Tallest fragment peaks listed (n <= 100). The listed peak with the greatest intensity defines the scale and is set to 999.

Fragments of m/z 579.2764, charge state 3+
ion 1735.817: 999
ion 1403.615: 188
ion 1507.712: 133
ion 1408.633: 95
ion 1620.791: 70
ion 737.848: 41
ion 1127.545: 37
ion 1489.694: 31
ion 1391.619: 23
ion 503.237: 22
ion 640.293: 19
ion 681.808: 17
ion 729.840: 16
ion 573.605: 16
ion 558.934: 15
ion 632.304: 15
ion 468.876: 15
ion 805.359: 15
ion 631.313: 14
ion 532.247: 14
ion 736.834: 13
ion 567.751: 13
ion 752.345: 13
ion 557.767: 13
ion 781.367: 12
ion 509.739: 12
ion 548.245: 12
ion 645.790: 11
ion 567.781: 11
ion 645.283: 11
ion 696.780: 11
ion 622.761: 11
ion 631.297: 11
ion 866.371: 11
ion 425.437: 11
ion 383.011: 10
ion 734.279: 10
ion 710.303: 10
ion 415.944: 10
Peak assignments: nothing assigned
What it could be: no confident match
Measured neutral mass: 1734.807 Da

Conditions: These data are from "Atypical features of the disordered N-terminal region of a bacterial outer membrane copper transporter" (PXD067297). The biological material was derived from Caulobacter vibrioides NA1000. Sample details: strain: NA1000; medium: PYE. Proteolysis was carried out with trypsin. MS used: timsTOF Pro.